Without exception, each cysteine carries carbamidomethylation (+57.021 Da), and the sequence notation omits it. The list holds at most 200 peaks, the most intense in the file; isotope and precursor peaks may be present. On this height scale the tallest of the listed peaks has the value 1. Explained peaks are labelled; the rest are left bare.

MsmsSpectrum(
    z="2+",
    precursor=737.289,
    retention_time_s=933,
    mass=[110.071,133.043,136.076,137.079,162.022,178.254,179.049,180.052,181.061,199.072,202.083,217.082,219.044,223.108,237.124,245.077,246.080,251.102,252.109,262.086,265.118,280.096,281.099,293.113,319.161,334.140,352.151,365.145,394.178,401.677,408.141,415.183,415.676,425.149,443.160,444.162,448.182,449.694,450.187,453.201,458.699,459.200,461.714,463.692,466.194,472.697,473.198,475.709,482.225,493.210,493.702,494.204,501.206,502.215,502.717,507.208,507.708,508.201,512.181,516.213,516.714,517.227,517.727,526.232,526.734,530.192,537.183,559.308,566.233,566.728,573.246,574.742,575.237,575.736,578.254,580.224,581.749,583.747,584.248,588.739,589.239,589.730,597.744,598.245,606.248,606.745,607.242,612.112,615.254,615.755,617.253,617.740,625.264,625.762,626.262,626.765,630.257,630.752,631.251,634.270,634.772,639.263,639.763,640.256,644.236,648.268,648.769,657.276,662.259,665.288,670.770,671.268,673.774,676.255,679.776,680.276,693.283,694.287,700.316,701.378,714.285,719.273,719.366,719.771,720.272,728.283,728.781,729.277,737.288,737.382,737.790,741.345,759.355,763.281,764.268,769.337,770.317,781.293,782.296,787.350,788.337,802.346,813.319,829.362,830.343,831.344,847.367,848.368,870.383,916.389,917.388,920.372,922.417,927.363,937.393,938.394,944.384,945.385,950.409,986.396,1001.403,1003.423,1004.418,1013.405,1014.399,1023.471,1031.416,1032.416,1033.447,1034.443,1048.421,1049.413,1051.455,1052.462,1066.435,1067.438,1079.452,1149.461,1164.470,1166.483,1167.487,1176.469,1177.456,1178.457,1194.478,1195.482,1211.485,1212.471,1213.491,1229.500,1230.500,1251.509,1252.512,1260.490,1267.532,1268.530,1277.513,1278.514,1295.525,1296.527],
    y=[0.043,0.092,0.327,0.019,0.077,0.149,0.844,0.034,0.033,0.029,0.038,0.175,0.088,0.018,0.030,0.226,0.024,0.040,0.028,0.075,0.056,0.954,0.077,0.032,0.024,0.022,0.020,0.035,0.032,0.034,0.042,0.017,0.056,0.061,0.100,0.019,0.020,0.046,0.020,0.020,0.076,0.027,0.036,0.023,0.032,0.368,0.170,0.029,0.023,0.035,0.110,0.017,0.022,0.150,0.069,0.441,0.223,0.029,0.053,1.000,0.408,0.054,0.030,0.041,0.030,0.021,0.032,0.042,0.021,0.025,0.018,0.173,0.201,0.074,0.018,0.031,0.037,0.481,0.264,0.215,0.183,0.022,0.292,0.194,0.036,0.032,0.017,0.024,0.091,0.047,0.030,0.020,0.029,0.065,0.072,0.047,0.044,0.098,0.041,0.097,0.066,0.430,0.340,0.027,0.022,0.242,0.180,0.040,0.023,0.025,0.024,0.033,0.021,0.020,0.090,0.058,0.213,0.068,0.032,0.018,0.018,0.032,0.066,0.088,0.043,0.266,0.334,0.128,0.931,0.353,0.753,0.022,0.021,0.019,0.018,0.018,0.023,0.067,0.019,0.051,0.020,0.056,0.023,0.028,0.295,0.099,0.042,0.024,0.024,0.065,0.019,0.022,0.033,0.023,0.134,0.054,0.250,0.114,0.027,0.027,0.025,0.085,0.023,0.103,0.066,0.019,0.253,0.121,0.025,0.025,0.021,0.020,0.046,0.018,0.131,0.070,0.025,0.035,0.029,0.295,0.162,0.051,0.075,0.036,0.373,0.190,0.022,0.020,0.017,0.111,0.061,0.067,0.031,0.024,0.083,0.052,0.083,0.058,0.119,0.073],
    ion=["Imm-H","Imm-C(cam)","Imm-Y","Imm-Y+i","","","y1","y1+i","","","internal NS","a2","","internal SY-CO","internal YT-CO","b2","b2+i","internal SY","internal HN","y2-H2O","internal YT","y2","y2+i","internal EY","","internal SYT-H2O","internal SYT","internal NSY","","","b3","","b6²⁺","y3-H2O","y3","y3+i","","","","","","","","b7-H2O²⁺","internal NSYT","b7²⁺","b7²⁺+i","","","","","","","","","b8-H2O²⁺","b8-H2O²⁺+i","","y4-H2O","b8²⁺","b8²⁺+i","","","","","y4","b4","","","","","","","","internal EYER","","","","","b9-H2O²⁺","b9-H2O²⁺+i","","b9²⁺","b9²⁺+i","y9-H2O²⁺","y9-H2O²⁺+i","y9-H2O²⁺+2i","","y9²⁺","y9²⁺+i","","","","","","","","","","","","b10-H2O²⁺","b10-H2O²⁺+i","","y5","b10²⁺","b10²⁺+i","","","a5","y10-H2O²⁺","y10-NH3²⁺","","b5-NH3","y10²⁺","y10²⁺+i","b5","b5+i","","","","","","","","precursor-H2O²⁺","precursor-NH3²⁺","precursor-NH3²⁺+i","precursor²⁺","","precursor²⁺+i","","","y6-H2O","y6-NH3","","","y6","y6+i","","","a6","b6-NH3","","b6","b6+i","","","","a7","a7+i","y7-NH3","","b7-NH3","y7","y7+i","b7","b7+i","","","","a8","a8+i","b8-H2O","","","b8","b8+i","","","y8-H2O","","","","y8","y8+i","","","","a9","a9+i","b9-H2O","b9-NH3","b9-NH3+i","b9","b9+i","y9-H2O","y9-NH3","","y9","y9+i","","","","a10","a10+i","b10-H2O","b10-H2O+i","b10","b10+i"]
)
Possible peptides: {"DEYERHNSYTC": "confident"}
Modifications: only the fixed ones
Chemical formula: C60H84N18O24S
Calculated monoisotopic mass: 1472.5627 Da
Intensity explained: 76%
Cleavages seen: 10 of 10
Specificity: one end was not made by the enzyme

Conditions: Source species: Homo sapiens. Proteolysis: trypsin. The measurements used Orbitrap Fusion Lumos as the mass spectrometer and HCD for fragmentation.